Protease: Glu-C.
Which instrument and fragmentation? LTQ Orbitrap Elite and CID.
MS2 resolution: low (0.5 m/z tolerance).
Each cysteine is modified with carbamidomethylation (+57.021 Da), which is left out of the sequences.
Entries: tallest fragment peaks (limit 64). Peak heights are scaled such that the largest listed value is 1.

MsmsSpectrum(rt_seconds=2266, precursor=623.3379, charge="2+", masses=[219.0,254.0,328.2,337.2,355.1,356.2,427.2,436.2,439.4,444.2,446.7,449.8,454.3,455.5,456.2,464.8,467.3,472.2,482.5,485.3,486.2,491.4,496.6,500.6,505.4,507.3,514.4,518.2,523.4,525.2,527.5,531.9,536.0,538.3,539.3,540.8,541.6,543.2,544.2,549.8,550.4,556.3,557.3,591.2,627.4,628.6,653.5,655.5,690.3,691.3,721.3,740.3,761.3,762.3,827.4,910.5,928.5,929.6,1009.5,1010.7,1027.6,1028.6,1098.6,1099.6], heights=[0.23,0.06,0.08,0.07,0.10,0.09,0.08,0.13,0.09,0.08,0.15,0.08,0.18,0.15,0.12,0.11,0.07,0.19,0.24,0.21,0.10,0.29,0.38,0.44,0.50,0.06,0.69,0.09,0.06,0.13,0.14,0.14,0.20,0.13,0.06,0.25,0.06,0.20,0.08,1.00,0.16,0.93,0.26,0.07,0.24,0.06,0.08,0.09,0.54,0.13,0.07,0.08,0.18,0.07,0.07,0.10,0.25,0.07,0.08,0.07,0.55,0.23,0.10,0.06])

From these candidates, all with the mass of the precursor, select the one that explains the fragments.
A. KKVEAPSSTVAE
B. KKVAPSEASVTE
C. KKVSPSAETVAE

Result: A, KKVEAPSSTVAE. Matched b and y ion counts: 15 for A, 6 for B and 11 for C.

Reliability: 0.99
Fragment annotation: y2 at 219.0 | a3 at 328.2 | b9(2+) at 464.8 | b4-H2O at 467.3 | b4 at 485.3 | b10(2+) at 514.4 | b5-H2O at 538.3 | b11(2+) at 549.8 | b5 at 556.3 | b5+i at 557.3 | b6 at 653.5 | y7 at 690.3 | y7+i at 691.3 | b7 at 740.3 | y8 at 761.3 | y8+i at 762.3 | b8 at 827.4 | b9-H2O at 910.5 | b9 at 928.5 | b9+i at 929.6 | b10-H2O at 1009.5 | b10 at 1027.6 | b10+i at 1028.6 | b11 at 1098.6